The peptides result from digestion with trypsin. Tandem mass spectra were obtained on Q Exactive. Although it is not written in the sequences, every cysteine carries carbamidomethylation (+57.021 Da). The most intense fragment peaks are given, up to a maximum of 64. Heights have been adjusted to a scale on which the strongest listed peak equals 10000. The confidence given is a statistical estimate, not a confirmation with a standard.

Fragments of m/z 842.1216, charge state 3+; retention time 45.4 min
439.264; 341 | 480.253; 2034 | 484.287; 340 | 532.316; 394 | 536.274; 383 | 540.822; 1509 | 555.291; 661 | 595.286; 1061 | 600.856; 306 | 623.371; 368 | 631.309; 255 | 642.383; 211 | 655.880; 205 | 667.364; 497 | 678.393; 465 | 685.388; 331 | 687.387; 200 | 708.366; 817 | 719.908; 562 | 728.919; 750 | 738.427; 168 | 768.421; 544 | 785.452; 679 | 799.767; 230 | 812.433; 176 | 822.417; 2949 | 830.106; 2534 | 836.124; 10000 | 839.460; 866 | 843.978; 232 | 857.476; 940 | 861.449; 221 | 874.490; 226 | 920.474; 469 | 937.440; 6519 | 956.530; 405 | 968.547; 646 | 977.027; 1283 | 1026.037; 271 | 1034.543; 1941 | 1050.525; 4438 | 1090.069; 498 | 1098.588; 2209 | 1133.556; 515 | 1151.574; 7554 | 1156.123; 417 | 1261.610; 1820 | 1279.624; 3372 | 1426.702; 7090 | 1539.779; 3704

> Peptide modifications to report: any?
None to report.

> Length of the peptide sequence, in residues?
Number of residues: 22.

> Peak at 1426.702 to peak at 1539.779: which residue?
The step is 113.077; leucine or isoleucine (L/I) has residue mass 113.084 and matches it.

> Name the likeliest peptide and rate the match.
QSLKDLTAKLFQTIDNLDYAAR
Chance of being right: 99%
Competing matches: none

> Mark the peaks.
  480.253 y4
  595.286 y5
  708.366 y6
  822.417 y7
  937.440 y8
  1050.525 y9
  1151.574 y10
  1279.624 y11
  1426.702 y12
  1539.779 y13
  920.474 y16²⁺
  977.027 y17²⁺
  1034.543 y18²⁺
  1098.588 y19²⁺
  685.388 b6
  857.476 b8
  623.371 b11²⁺
  687.387 b12²⁺
  1133.556 y10-H2O
  1261.610 y11-H2O
  631.309 y11-H2O²⁺
  861.449 y15-NH3²⁺
  1026.037 y18-NH3²⁺
  1090.069 y19-NH3²⁺
  439.264 b4-H2O
  768.421 b7-H2O
  839.460 b8-H2O
  968.547 b9-NH3
  484.287 b9-H2O²⁺
  540.822 b10-H2O²⁺
  678.393 b12-H2O²⁺
  728.919 b13-H2O²⁺
  785.452 b14-H2O²⁺
  956.530 b17-H2O²⁺
  836.124 parent-H2O³⁺